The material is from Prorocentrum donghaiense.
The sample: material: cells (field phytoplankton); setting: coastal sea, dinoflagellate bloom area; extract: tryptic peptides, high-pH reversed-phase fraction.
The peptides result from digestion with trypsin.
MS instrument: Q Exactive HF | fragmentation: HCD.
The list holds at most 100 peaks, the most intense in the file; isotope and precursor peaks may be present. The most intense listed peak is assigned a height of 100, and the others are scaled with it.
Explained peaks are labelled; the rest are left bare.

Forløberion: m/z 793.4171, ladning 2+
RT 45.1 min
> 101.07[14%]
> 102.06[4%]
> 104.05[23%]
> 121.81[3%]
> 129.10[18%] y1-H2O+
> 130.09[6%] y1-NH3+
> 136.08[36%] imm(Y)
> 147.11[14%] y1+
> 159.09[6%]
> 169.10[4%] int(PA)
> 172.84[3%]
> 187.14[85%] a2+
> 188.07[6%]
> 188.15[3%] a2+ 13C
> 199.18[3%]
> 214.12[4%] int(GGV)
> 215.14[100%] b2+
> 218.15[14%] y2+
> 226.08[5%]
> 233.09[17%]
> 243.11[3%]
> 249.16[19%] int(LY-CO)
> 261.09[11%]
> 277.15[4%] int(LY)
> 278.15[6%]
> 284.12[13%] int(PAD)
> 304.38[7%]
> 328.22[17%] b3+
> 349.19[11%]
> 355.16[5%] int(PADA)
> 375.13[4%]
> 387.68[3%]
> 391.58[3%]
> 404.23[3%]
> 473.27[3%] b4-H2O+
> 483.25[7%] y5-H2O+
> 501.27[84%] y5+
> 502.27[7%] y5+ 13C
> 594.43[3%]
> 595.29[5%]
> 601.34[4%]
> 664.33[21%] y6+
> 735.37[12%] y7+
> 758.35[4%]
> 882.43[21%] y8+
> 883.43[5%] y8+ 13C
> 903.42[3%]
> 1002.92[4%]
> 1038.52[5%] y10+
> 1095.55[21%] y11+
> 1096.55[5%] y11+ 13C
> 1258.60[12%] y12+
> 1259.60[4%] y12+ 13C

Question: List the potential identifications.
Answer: TLLYGGVFAYPADAK
Assignment confidence: near certain
Alternative assignments: none found

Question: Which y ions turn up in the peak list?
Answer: y1, y2, y5, y6, y7, y8, y10, y11 and y12.

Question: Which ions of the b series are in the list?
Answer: b2 and b3.

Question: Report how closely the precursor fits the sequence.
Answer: The deviation from the calculated m/z of 793.4167 is +0.5 ppm.

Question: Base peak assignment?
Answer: The ion observed at m/z 215.14 is b2+. It represents the first 2 residues (TL), charge 1+.